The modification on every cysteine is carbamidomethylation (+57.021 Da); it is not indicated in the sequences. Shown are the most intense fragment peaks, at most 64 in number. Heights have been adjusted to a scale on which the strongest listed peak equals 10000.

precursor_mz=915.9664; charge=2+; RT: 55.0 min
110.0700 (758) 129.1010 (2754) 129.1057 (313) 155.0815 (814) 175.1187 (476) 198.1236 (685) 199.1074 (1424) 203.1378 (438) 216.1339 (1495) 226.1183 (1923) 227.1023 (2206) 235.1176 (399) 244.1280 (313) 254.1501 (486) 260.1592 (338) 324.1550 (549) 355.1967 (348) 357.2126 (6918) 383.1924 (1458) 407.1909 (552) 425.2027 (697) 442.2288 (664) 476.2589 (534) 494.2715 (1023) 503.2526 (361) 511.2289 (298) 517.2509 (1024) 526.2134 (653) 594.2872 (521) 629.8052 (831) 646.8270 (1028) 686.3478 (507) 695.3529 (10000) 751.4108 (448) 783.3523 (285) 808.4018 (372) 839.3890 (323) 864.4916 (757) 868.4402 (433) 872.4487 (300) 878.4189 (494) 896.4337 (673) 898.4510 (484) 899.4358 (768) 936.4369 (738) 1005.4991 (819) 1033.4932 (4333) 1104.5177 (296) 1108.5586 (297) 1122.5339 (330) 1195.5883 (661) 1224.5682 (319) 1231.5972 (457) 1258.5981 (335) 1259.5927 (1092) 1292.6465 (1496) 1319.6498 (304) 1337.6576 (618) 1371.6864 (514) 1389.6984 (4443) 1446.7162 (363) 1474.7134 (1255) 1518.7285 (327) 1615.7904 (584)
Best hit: SKPEPPSEDLGSLHPGAL (confidence 99%)
Modified residues: none
Precursor mass error: +1.3 ppm
Protein's organism: Homo sapiens
Precursor neutral mass: 1829.918 Da
Residues the ladder does not order: E8-D9, G11-S12, A17-L18
Fragment ions: {"695.3529": "y(14)(2+)", "357.2126": "y(4)", "1389.6984": "y(14)", "227.1023": "PE internal", "226.1183": "PGA internal", "1292.6465": "y(13)", "216.1339": "b(2)", "199.1074": "b(2)-NH3", "1474.7134": "b(14)", "646.8270": "y(13)(2+)", "494.2715": "y(5)", "155.0815": "PG internal", "110.0700": "Imm-H", "864.4916": "y(9)", "425.2027": "b(4)-NH3", "198.1236": "b(2)-H2O", "442.2288": "b(4)", "1195.5883": "y(12)", "526.2134": "PPSED internal", "1337.6576": "b(13)", "1615.7904": "y(16)", "324.1550": "PEP internal", "1371.6864": "y(14)-H2O", "686.3478": "y(14)-H2O(2+)", "751.4108": "y(8)", "203.1378": "y(2)", "235.1176": "HP internal", "808.4018": "y(16)(2+)", "1446.7162": "a(14)", "355.1967": "KPE internal", "260.1592": "y(3)", "1518.7285": "y(15)", "1224.5682": "b(12)", "1319.6498": "b(13)-H2O", "872.4487": "y(17)(2+)", "1108.5586": "y(11)"}

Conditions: In terms of species, the sample is from Homo sapiens. Sample conditions: clinical group: histologically normal; time: adult; material: B cells; extract: basic reversed-phase peptide fractionation; method: basic reversed-phase fractionation, LTQ Orbitrap Elite; fraction: 01. The fragments were produced by HCD.